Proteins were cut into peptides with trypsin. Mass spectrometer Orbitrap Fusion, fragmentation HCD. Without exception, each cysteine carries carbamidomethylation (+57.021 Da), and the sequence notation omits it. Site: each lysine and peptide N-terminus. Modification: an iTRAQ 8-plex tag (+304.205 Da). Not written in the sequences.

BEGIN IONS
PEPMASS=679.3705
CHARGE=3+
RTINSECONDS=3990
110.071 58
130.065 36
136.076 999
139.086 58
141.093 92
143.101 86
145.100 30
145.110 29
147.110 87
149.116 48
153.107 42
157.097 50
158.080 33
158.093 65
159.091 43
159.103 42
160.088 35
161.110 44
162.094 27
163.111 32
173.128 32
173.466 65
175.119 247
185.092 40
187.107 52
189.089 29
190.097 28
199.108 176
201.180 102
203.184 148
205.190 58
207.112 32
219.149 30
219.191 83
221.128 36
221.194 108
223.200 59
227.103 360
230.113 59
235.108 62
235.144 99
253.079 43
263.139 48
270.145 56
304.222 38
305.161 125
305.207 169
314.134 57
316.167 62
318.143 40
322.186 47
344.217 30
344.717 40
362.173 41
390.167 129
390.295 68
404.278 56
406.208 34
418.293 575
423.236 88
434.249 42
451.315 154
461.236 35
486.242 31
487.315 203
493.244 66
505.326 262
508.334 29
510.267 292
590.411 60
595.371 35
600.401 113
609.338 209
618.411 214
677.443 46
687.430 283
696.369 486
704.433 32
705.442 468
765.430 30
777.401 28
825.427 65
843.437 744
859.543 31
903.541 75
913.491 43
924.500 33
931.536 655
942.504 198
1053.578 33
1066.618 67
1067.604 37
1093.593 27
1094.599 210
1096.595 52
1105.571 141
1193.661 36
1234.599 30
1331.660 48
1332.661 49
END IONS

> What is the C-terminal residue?
R (arginine).

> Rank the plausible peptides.
ISLSPEYVFSVSTFR (99%)

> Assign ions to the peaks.
136.076 is immonium Y | 157.097 is int. SP-CO | 158.093 is y1-NH3 | 175.119 is y1 | 185.092 is int. SP | 187.107 is int. SV | 199.108 is int. PE-CO | 207.112 is int. FS-CO | 227.103 is int. PE | 235.108 is int. FS | 235.144 is int. YV-CO | 263.139 is int. YV | 305.161 is y2-NH3 | 314.134 is int. SPE | 322.186 is y2 | 390.167 is int. PEY | 390.295 is a1 | 406.208 is y3-NH3 | 418.293 is b1 | 423.236 is y3 | 487.315 is b2-H2O | 493.244 is y4-NH3 | 505.326 is b2 | 510.267 is y4 | 590.411 is a3 | 600.401 is b3-H2O | 609.338 is y5 | 618.411 is b3 | 687.430 is b4-H2O | 696.369 is y6 | 705.442 is b4 | 825.427 is y7-H2O | 843.437 is y7 | 903.541 is a6 | 924.500 is y8-H2O | 931.536 is b6 | 942.504 is y8 | 1094.599 is b7 | 1105.571 is y9 | 1193.661 is b8 | 1234.599 is y10 | 1331.660 is y11 | 1332.661 is y11 13C

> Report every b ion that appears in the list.
b1, b2, b3, b4, b6, b7 and b8.

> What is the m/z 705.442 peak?
Assignment for m/z 705.442: b4, i.e. the first 4 residues (ISLS), charge 1+.

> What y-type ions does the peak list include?
y1, y2, y3, y4, y5, y6, y7, y8, y9, y10 and y11.

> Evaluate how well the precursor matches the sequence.
Theoretical m/z 679.3717; mass error -1.8 ppm.